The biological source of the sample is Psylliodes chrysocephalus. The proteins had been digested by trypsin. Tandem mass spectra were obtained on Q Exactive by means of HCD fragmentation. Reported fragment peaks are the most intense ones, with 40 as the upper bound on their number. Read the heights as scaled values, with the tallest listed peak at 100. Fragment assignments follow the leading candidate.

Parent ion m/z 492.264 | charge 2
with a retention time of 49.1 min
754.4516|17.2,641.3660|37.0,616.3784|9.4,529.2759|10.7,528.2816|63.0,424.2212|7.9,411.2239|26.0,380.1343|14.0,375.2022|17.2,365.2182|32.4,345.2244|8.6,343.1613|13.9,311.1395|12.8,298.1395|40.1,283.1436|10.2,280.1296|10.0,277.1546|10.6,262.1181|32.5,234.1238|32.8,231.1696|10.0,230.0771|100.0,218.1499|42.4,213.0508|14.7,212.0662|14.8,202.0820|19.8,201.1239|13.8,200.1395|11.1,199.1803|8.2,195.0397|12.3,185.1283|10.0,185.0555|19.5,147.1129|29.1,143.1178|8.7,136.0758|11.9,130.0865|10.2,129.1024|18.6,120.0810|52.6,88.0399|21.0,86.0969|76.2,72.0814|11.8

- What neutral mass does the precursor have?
  Result 982.513 Da; calc: (m/z − 1.00728) × 2.

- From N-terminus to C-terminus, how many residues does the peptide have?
  8 residues.

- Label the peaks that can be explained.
  y1 at 147.1129 | y2 at 218.1499 | y3 at 365.2182 | y4 at 528.2816 | y5 at 641.3660 | y6 at 754.4516 | b2 at 230.0771 | b3 at 343.1613 | y1-H2O at 129.1024 | y1-NH3 at 130.0865 | y2-H2O at 200.1395 | y2-NH3 at 201.1239 | b2-H2O at 212.0662 | b2-NH3 at 213.0508 | a1 at 88.0399 | a2 at 202.0820 | internal LY at 277.1546 | internal YF-CO at 283.1436 | internal YF at 311.1395 | internal LYF at 424.2212 | L/I immonium at 86.0969 | F immonium at 120.0810 | Y immonium at 136.0758

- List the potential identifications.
  DNLLYFAK
Estimated confidence: 99%
Next best: none